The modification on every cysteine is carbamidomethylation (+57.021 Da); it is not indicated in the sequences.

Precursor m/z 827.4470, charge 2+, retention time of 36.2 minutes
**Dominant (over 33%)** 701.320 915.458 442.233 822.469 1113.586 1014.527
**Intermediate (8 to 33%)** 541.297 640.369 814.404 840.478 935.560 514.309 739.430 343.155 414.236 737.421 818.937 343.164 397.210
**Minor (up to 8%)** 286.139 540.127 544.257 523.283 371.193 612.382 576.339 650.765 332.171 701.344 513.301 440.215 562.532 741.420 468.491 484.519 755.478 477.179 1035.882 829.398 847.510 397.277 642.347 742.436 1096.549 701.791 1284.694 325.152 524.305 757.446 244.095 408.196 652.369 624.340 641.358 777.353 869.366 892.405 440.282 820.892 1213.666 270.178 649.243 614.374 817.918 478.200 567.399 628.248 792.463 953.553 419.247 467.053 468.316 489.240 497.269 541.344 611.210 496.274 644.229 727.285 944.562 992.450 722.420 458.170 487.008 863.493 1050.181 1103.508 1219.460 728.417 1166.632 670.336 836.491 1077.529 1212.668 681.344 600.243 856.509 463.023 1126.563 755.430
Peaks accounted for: 270.178: internal-AVV; 286.139: internal-DAV; 371.193: b4; 397.210: internal-IPDA; 414.236: a5; 442.233: b5; 489.240: y4; 513.301: a6; 523.283: b6-H2O; 541.297: b6; 640.369: b7; 642.347: y12^2+; 701.320: y6; 739.430: b8; 814.404: y7; 818.937: parent-NH3^2+; 822.469: b9-H2O; 840.478: b9; 915.458: y8; 935.560: b10-H2O; 953.553: b10; 1014.527: y9; 1096.549: y10-NH3; 1113.586: y10; 1212.668: y11; 1213.666: y11 isotope
Best hit: VVGDAVVVTIPDADQR (99%)
Mods: none
Precursor error: +3.7 ppm
Matched intensity: 61%
Backbone bonds with an ion: 8 of 15
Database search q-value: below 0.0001
Protein's organism: Brucella abortus
Measured neutral mass: 1652.879 Da
Residues whose order the peaks leave open: V1-D4, P11-D12, A13-R16

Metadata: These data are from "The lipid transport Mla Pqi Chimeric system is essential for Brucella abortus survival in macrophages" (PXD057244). This sample is of Brucella abortus origin. Sample details: material: cell lysate; extract: Strep-tag affinity pull-down of MpcA (MagStrep XT beads). Digested with trypsin. The spectra were recorded on timsTOF Pro.